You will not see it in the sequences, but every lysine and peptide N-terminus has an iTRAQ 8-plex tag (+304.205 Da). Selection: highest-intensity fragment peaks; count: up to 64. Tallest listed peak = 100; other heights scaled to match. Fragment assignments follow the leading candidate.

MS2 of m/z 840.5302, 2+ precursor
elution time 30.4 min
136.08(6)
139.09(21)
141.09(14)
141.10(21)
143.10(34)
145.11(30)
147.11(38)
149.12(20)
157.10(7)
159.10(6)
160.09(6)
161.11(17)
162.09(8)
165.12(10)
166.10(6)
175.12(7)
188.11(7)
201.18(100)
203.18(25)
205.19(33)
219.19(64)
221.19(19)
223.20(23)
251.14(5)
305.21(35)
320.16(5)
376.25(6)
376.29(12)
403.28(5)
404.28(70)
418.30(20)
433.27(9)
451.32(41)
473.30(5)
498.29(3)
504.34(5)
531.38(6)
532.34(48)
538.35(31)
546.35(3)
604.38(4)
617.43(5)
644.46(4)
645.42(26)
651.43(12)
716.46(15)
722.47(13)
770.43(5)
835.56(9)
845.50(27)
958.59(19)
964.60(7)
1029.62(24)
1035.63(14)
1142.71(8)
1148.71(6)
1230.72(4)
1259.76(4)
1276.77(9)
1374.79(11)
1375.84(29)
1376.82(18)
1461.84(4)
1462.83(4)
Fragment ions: y(1) at 451.32, y(2) at 538.35, y(3) at 651.43, y(4) at 722.47, y(5) at 835.56, y(6) at 964.60, y(7) at 1035.63, y(8) at 1148.71, y(9) at 1276.77, b(1) at 404.28, b(2) at 532.34, b(3) at 645.42, b(4) at 716.46, b(5) at 845.50, b(6) at 958.59, b(7) at 1029.62, b(8) at 1142.71, y(9)-NH3 at 1259.76, a(2) at 504.34, a(3) at 617.43, intact tag at 305.21
Candidate: VQIAELAISK (firm)
Monoisotopic mass: 1679.0443 Da
Precursor error: +0.9 ppm
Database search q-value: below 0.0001
Taxon: Acanthochromis polyacanthus
Observed mass: 1679.046 Da
Residues the ladder does not order: none

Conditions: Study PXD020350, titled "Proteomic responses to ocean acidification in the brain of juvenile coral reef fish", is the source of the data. Sample: Acanthochromis polyacanthus. Conditions of this sample: material: whole brain; time: juvenile, 5 weeks old; extract: protein, tryptic peptides, SCX fractionated; mixed channels: control and elevated CO2 (short-term, long-term, inter-generational) for sensitive and tolerant parental phenotypes. The digest was prepared with trypsin. Data were collected on Q Exactive HF.